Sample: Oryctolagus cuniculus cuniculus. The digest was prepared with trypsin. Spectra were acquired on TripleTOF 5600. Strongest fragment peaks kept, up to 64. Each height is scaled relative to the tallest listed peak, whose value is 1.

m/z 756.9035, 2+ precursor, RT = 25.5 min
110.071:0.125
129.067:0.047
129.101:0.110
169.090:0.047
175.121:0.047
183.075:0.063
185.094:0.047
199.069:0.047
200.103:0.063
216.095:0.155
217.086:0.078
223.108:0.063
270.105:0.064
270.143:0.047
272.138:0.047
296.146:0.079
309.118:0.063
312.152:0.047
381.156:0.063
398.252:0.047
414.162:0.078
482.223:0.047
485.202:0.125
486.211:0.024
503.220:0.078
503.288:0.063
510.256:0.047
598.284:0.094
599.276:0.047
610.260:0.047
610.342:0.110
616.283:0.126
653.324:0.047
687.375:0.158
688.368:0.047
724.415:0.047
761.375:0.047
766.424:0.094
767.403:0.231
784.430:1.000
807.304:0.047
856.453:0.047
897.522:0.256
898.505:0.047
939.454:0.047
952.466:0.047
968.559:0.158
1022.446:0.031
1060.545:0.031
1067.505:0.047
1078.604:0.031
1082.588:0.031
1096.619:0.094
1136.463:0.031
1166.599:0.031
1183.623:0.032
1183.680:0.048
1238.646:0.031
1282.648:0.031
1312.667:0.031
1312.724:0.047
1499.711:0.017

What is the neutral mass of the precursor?
Multiplying (m/z − 1.00728) by 2 gives a neutral mass of 1511.792 Da.

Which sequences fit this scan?
LSESQALPPSSLQR, probability 0.99

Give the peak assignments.
175.121 = y1; 200.103 = internal QA; 216.095 = internal SQ; 312.152 = b3-H2O; 398.252 = y3-H2O; 503.288 = y4; 598.284 = b6-H2O; 599.276 = b6-NH3; 616.283 = b6; 687.375 = y6; 766.424 = y7-H2O; 767.403 = y7-NH3; 784.430 = y7; 897.522 = y8; 968.559 = y9; 1078.604 = y10-H2O; 1096.619 = y10; 1166.599 = y11-NH3; 1183.623 = y11; 1312.667 = y12

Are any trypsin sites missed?
None were missed.

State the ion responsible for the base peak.
m/z 784.430 is identified as y7, representing the last 7 residues (PPSSLQR), charge 1+.

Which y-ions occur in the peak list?
y1, y4, y6, y7, y8, y9, y10, y11 and y12.